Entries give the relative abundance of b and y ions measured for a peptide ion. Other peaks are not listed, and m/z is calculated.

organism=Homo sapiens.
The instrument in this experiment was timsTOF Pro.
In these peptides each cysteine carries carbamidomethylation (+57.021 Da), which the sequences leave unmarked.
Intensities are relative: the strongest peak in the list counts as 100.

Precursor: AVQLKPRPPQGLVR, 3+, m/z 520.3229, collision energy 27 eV
299.171(31) b3
383.732(21) y7++
444.293(16) y4
461.783(3) y8++
510.309(100) y9++
574.357(64) y10++
630.899(60) y11++
669.404(7) y6
694.928(35) y12++
766.457(17) y7

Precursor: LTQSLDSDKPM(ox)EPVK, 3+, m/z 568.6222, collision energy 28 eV
343.234(52) y3
430.230(70) b4
472.277(80) y4
523.763(80) y9++
543.314(45) b5
619.312(100) y5
745.364(46) y13++
745.373(25) b7
779.377(22) b14++
795.888(60) y14++

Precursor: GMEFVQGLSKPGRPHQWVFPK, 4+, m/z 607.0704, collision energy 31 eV
318.112(100) b3
391.234(49) y3
674.867(58) y11++
694.361(12) b13++
738.915(84) y12++
782.431(80) y13++
804.440(25) y6
811.417(43) b15++
867.484(49) y15++
931.513(65) y16++
941.499(27) y7
1251.675(27) y10

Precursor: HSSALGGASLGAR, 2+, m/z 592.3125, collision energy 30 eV
312.130(57) b3
383.167(84) b4
416.262(45) y4
496.251(39) b5
553.273(64) b6
574.331(57) y6
631.352(33) y7
688.374(89) y8
801.458(59) y9
872.495(53) y10
959.527(100) y11
1009.506(26) b12
1046.559(45) y12

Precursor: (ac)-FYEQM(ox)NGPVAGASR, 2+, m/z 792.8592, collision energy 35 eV
262.151(53) y2
390.210(100) y4
461.247(95) y5
560.315(19) y6
657.368(64) y7
714.389(77) y8

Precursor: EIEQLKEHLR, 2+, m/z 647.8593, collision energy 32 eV
243.134(48) b2
425.262(20) y3
500.235(67) b4
554.305(100) y4
613.319(90) b5
682.399(11) y5
795.484(17) y6
870.457(35) b7
1052.585(81) y8

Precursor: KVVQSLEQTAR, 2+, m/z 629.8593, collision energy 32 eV
228.171(96) b2
327.239(67) b3
475.262(26) y4
604.305(41) y5
655.414(48) b6
717.389(39) y6
804.421(75) y7
932.480(100) y8
1031.548(88) y9
1130.616(30) y10

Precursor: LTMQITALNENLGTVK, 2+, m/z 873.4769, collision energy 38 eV
404.250(61) y4
474.238(31) b4
517.334(61) y5
587.322(75) b5
631.377(31) y6
688.370(44) b6
759.407(28) b7
760.420(22) y7
872.491(37) b8
874.463(100) y8
987.547(70) y9
1058.584(16) y10
1115.577(12) b10
1159.632(67) y11
1272.716(26) y12
1342.703(12) b12
1399.725(33) b13
1400.774(7) y13
1599.841(27) b15

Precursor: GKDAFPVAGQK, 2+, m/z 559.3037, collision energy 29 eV
301.151(32) b3
332.193(54) y3
372.188(34) b4
403.230(29) y4
502.298(34) y5
519.256(34) b5
599.351(100) y6
616.309(40) b6
715.377(7) b7
746.420(18) y7
786.414(44) b8
817.457(14) y8
843.436(8) b9
932.484(36) y9

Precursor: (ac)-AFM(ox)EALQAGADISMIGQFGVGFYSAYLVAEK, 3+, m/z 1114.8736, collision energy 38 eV
276.155(60) y2
347.193(100) y3
446.261(99) y4
522.274(85) y9++
559.345(15) y5
722.408(86) y6
880.477(78) y8
924.980(56) y17++
1043.541(49) y9
1190.609(64) y10
1212.101(68) y23++
1247.620(31) y24++
1247.631(38) y11
1346.699(71) y12
1403.710(67) y27++
1403.721(18) y13
1678.848(32) y15

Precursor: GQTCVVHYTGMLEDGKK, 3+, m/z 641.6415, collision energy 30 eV
186.087(25) b2
287.135(19) b3
332.229(30) y3
345.195(27) y6++
410.715(39) y7++
447.256(35) y4
546.234(11) b5
571.282(20) y10++
576.299(25) y5
639.811(30) y11++
645.302(28) b6
689.345(16) y12++
689.383(39) y6
738.879(18) y13++
782.361(4) b7
818.895(29) y14++
820.423(5) y7
869.419(100) y15++
877.445(17) y8
978.492(20) y9
1103.494(5) b10
1141.556(24) y10
1234.534(4) b11
1278.615(10) y11
1476.752(27) y13
1648.709(8) b15

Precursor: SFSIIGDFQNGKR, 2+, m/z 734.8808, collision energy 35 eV
235.108(45) b2
322.140(58) b3
360.235(31) y3
435.224(50) b4
474.278(66) y4
548.308(7) b5
602.337(49) y5
605.329(27) b6
720.356(7) b7
749.405(15) y6
864.432(7) y7
921.454(100) y8
995.483(31) b9
1034.538(83) y9
1147.622(36) y10
1234.654(28) y11

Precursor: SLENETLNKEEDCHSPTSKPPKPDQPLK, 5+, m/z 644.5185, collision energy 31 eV
485.308(56) y4
510.298(86) y9++
515.264(10) b9++
573.251(60) b5
617.861(59) y11++
644.307(62) b11++
668.385(94) y12++
697.388(81) y6
716.912(93) y13++
760.428(64) y14++
787.383(100) b7
825.483(26) y7
922.536(26) y8
1019.588(63) y9
1158.564(23) b10
1234.715(10) y11
1335.763(10) y12